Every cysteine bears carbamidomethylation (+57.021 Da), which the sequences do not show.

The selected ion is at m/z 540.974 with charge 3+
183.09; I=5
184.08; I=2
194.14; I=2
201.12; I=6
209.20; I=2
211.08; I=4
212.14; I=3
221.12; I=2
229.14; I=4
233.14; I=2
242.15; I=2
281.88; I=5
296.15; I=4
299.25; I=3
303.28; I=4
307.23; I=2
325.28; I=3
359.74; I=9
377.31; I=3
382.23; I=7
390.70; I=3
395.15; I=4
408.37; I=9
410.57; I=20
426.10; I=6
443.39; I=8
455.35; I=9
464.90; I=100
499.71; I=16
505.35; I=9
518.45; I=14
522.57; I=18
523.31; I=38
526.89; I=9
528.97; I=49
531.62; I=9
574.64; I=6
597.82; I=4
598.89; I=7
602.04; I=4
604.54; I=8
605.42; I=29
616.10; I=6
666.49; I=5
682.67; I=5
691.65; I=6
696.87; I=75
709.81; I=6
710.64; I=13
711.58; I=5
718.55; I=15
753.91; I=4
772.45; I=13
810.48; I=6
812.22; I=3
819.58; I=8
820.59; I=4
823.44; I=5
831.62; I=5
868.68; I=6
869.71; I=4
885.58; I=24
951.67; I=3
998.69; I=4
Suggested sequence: EVPVHVELISYISK(+8.01) (confidence 0.99)
Formula: C69[13C]6H121N15[15N]2O22
Calculated mass: 1619.9014 Da
Explained intensity: 45%
Bond coverage: 7 of 13
Measured neutral mass: 1619.900 Da
Order not shown by the fragments: E1-V2, P3-V4, H5-E7, Y11-I12, S13-K14
Annotated peaks:
183.09; I=5 <none>
184.08; I=2 <none>
194.14; I=2 <none>
201.12; I=6 <a2>
209.20; I=2 <none>
211.08; I=4 <none>
212.14; I=3 <none>
221.12; I=2 <none>
229.14; I=4 <b2>
233.14; I=2 <none>
242.15; I=2 <y2>
281.88; I=5 <none>
296.15; I=4 <none>
299.25; I=3 <none>
303.28; I=4 <none>
307.23; I=2 <none>
325.28; I=3 <none>
359.74; I=9 <y6(2+)>
377.31; I=3 <none>
382.23; I=7 <none>
390.70; I=3 <none>
395.15; I=4 <none>
408.37; I=9 <none>
410.57; I=20 <none>
426.10; I=6 <none>
443.39; I=8 <none>
455.35; I=9 <none>
464.90; I=100 <y12(3+)>
499.71; I=16 <none>
505.35; I=9 <none>
518.45; I=14 <y4>
522.57; I=18 <none>
523.31; I=38 <none>
526.89; I=9 <none>
528.97; I=49 <none>
531.62; I=9 <none>
574.64; I=6 <none>
597.82; I=4 <none>
598.89; I=7 <y10(2+)>
602.04; I=4 <none>
604.54; I=8 <none>
605.42; I=29 <y5>
616.10; I=6 <none>
666.49; I=5 <none>
682.67; I=5 <none>
691.65; I=6 <none>
696.87; I=75 <y12(2+)>
709.81; I=6 <none>
710.64; I=13 <none>
711.58; I=5 <none>
718.55; I=15 <y6>
753.91; I=4 <none>
772.45; I=13 <b7-H2O>
810.48; I=6 <none>
812.22; I=3 <none>
819.58; I=8 <none>
820.59; I=4 <none>
823.44; I=5 <none>
831.62; I=5 <y7>
868.68; I=6 <none>
869.71; I=4 <none>
885.58; I=24 <b8-H2O>
951.67; I=3 <none>
998.69; I=4 <b9-H2O>

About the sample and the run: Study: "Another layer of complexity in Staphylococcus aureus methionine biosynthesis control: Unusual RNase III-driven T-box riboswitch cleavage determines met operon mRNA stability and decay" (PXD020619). The sample was sourced from Staphylococcus aureus subsp. aureus str. Newman. Experimental condition: strain: Newman; material: cells; medium: chemically defined medium without methionine; treatment: methionine addition after methionine deprivation; dose: 10 mM methionine. The digestion used trypsin. The fragment scans are low resolution (about ±0.5 m/z).